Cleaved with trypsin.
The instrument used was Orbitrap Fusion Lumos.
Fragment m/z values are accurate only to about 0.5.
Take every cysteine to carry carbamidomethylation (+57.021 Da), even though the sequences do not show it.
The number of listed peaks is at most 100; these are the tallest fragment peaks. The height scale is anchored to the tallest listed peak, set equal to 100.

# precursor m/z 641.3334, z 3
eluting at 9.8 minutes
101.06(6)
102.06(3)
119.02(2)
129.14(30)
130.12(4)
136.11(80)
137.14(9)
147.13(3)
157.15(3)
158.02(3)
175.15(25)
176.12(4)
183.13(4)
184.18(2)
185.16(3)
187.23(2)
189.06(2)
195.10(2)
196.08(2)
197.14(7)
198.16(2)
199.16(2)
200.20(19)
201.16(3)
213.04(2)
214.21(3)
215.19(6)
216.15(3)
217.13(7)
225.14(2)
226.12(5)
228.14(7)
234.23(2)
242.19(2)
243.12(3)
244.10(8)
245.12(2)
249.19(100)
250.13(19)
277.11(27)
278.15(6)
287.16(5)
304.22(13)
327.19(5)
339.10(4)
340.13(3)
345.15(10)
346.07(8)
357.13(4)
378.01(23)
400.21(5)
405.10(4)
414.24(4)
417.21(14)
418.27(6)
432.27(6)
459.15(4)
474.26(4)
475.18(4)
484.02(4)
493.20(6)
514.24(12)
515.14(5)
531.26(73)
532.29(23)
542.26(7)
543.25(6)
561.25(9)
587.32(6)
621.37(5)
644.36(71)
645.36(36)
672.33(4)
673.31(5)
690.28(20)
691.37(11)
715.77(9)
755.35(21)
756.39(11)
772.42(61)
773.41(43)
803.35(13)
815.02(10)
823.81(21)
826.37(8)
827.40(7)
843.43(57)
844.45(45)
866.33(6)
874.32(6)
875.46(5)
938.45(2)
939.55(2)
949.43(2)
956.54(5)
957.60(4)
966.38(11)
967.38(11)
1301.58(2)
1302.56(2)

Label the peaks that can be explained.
{"y1 +R": 175.15, "y2 +E": 304.22, "y3 +L": 417.21, "y4 +N": 531.26, "y5 +I": 644.36, "y6 +Q": 772.42, "y7 +A": 843.43, "y8 +I": 956.54, "y11 +SEE": 1301.58, "y12^2+ +K": 715.77, "y14^2+ +TD": 823.81, "b2 +YI": 277.11, "b4 +TD": 493.20, "b5 +K": 621.37, "b8 +SEE": 966.38, "b15^2+": 874.32, "y1-18": 157.15, "y1-17": 158.02, "y2-17": 287.16, "y3-17": 400.21, "y4-17": 514.24, "y6-17": 755.35, "y7-17": 826.37, "b6-18": 690.28, "b8-17": 949.43, "a2": 249.19, "imm. Y": 136.11, "y4-17 13C": 515.14, "y4 13C": 532.29, "y5 13C": 645.36, "b6-18 13C": 691.37, "y6-17 13C": 756.39, "y8 13C": 957.60, "y11 13C": 1302.56}

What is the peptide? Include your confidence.
YITDKSEEIAQINLER
Probability correct: 99%

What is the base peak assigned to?
The identity of the m/z 249.19 peak is a2: the first 2 residues (YI), charge 1+, minus CO.

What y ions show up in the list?
y1, y2, y3, y4, y5, y6, y7, y8, y11, y12 and y14.

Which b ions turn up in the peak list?
b2, b4, b5, b8 and b15.